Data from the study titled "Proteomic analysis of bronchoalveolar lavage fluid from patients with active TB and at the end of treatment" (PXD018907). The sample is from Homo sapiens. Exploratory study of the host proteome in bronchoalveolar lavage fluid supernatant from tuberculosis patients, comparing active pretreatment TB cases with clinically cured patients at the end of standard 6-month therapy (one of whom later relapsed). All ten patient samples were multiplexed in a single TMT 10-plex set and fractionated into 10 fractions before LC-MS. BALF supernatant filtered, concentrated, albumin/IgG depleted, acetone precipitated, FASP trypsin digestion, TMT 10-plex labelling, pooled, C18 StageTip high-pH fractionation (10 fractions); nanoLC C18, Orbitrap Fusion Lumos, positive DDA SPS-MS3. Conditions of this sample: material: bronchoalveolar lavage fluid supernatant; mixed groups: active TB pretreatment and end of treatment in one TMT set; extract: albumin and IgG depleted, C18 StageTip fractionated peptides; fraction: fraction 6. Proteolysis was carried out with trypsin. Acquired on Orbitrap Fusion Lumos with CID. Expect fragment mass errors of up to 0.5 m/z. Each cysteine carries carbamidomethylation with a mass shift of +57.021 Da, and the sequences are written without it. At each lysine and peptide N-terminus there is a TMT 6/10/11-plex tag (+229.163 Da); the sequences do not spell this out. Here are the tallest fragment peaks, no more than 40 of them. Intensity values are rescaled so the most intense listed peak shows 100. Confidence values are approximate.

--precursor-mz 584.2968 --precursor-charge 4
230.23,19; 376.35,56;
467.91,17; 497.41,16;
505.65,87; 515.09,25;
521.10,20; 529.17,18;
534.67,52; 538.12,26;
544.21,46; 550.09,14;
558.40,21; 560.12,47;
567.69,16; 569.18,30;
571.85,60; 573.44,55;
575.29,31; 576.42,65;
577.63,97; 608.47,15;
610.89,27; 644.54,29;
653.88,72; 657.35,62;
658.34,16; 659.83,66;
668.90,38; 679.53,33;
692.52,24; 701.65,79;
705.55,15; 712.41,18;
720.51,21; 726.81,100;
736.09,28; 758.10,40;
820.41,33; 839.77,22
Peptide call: TPSAAYLWVGTGASEAEK with a calcium ion in place of two protons (+37.947 Da); the site is not settled (0.90)
Species: Homo sapiens
Fragment annotation: 701.65 (y11²⁺); 576.42 (y3); 657.35 (b5); 376.35 (y1); 758.10 (y12²⁺); 820.41 (b6); 692.52 (y11-H2O²⁺); 839.77 (y13²⁺); 558.40 (y3-H2O or a4); 658.34 (b5 iso1); 497.41 (b3-H2O); 608.47 (y10²⁺)